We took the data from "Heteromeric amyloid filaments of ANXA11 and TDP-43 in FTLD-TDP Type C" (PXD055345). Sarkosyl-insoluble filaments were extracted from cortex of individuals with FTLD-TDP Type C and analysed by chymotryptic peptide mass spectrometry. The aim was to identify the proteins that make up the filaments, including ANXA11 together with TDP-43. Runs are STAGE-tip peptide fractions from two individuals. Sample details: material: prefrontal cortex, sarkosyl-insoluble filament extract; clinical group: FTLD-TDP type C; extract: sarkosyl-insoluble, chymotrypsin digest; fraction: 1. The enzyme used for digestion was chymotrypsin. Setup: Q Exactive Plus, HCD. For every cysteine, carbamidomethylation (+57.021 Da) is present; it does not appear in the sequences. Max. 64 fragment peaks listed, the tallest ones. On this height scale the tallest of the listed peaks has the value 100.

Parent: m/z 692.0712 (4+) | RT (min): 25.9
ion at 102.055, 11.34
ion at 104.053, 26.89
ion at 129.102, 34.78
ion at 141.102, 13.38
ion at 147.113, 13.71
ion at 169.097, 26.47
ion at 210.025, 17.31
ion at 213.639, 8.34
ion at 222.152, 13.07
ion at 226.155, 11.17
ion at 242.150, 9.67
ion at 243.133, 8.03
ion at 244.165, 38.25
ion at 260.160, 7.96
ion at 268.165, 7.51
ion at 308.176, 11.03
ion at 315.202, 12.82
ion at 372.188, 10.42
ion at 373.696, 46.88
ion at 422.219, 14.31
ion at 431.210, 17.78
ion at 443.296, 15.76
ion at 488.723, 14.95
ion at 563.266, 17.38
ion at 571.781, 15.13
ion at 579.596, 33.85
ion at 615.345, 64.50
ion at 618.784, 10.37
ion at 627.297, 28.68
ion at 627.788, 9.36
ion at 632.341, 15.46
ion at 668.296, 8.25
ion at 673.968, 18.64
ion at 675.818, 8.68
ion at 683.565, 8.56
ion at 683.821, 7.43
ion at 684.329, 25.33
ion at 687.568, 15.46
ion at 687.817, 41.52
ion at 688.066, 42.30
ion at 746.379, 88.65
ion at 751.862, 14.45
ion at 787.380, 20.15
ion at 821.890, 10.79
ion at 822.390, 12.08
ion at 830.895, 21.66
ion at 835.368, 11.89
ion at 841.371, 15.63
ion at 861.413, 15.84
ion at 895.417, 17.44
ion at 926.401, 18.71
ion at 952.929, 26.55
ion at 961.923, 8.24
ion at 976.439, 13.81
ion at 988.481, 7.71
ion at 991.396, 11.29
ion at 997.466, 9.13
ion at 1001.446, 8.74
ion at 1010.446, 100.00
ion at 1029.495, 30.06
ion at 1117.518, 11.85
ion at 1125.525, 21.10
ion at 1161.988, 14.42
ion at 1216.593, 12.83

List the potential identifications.
SLRSSTNPADSRTEASEDDMGDKAPK
Match confidence: near certain, 99%

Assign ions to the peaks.
102.055  immonium E
104.053  immonium M
129.102  y1-H2O+
141.102  int(PA-CO)
147.113  y1+
169.097  int(PA)
213.639  y4-NH3++
222.152  y4++
226.155  y2-H2O+
244.165  y2+
308.176  y6++
315.202  y3+
372.188  int(GDKA)
373.696  b7++
422.219  b8++
431.210  y8++
443.296  y4+
488.723  y9++
579.596  y16+++
615.345  y6+
632.341  b6+
673.968  b19+++
687.568  p-H2O++++
687.817  p-NH3++++
688.066  p-NH3++++ iso1
746.379  b7+
751.862  b14++
787.380  b15++
821.890  b16-H2O++
822.390  b16-NH3++
830.895  b16++
841.371  b24+++
861.413  y8+
895.417  b17++
926.401  y17++
952.929  b18++
961.923  y18++
976.439  y9+
1001.446  b19-H2O++
1010.446  b19++
1029.495  b10+
1161.988  b22++

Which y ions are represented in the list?
y1, y2, y3, y4, y6, y8, y9, y16, y17 and y18.

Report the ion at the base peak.
For m/z 1010.446, the assignment is b19++: the first 19 residues (SLRSSTNPADSRTEASEDD), charge 2+.

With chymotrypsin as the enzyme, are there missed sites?
The chain stayed uncut after L2, which makes 1.

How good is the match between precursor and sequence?
The calculated m/z equals 692.0715; accordingly, the error equals -0.5 ppm.